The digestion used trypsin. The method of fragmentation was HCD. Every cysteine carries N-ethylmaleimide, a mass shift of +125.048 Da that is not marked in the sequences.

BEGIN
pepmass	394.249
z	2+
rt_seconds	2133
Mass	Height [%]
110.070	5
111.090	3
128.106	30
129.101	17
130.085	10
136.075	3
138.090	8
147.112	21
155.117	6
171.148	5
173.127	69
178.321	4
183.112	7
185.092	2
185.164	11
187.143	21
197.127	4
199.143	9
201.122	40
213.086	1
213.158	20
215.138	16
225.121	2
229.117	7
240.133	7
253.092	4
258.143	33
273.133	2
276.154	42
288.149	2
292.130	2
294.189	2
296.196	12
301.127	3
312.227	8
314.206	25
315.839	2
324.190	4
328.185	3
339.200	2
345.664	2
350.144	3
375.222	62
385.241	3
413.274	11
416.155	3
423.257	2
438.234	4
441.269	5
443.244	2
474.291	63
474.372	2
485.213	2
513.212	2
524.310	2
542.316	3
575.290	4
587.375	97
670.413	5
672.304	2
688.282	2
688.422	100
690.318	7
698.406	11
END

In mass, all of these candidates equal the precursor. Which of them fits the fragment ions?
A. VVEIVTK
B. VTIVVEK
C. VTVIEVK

B
Matched b and y ion counts: 5 for A, 10 for B and 8 for C.

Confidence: confident
Fragment annotation: 688.422 (y6) | 587.375 (y5) | 173.127 (a2) | 474.291 (y4) | 375.222 (y3) | 276.154 (y2) | 201.122 (b2) | 258.143 (y2-18) | 314.206 (b3) | 147.112 (y1) | 187.143 (internal-TI-28) | 213.158 (internal-IV) | 129.101 (y1-18) | 215.138 (internal-TI) | 296.196 (b3-18) | 185.164 (internal-IV-28) | 413.274 (b4) | 130.085 (y1-17) | 199.143 (internal-VV) | 312.227 (internal-IVV) | 183.112 (b2-18) | 229.117 (internal-VE) | 441.269 (internal-IVVE) | 670.413 (y6-18) | 171.148 (internal-VV-28) | 197.127 (internal-TI-18) | 328.185 (internal-VVE) | 385.241 (precursor-18(2+)) | 294.189 (y5(2+))